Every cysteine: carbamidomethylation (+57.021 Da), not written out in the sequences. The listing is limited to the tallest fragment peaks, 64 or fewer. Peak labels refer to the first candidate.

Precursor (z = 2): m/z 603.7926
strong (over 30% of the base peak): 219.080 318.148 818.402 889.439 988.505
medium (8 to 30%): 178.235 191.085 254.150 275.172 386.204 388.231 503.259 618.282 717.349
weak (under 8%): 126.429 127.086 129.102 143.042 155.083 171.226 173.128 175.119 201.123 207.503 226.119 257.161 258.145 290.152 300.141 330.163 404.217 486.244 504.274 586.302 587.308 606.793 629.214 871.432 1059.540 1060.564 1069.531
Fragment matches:
175.12 → y1 +R
388.23 → y3 +NV
503.26 → y4 +D
618.28 → y5 +D
717.35 → y6 +V
818.40 → y7 +T
889.44 → y8 +A
988.51 → y9 +V
1059.54 → y10 +A
219.08 → b2 +M(+15.99)A
318.15 → b3 +V
257.16 → y2-NH3
871.43 → y8-H2O
486.24 → y9-NH3²⁺
155.08 → b2-CH4SO
254.15 → b3-CH4SO
300.14 → b3-H2O
191.09 → a2
290.15 → a3
173.13 → internal TV-CO
201.12 → internal TV
Peptide: M(+15.99)AVATVDDNVR
Match confidence: 0.99
PTMs: oxidation on M1 | Theoretical neutral mass: 1205.5710 Da | Backbone bonds with an ion: 9 of 10 | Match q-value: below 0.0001

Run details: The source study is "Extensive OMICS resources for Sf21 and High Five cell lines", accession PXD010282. The study covers Spodoptera frugiperda and Trichoplusia ni. Recorded for this sample: strain: High Five; material: cells; extract: tryptic peptides, high pH reversed-phase prefractionated; method: MaxQuant Andromeda peak list, HCD FTMS. For digestion, trypsin was used. The peak lists were processed by MaxQuant, which moves fragments of known charge to their 1+ m/z.